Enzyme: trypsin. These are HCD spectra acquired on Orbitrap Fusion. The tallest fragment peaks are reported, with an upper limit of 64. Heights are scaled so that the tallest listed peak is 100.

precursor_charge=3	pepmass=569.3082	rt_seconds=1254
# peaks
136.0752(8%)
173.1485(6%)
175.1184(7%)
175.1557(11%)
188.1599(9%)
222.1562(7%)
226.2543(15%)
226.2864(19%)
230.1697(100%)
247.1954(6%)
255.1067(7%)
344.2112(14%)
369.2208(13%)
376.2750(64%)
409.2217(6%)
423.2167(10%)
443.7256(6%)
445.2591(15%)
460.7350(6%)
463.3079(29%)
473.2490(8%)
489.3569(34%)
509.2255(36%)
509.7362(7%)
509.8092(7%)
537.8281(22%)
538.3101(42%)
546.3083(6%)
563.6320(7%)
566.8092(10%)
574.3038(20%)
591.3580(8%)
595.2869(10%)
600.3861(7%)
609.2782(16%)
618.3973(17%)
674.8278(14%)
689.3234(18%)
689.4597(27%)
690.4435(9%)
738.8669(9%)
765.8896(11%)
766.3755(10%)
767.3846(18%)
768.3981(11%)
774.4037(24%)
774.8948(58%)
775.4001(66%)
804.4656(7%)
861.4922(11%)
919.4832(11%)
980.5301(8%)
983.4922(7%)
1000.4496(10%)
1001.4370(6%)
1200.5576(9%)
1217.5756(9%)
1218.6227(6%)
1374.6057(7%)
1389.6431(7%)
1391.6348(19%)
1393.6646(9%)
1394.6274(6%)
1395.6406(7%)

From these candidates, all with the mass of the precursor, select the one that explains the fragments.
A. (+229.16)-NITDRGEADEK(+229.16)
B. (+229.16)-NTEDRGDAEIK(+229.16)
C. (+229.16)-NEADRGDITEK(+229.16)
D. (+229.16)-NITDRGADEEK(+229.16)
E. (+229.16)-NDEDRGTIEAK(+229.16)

B fits best. Matched b and y ions by option: 2 for A, 13 for B, 3 for C, 2 for D and 2 for E.

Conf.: very high, 99%
Fragment assignments: 230.1697 intact tag; 344.2112 b1; 376.2750 y1; 423.2167 b5^2; 445.2591 b2; 489.3569 y2; 546.3083 a3; 563.6320 precursor-NH3^3; 566.8092 y8^2; 574.3038 b3; 600.3861 y3-H2O; 609.2782 b9^2; 618.3973 y3; 689.3234 b4; 804.4656 y5; 861.4922 y6; 1000.4496 b7-NH3; 1217.5756 b9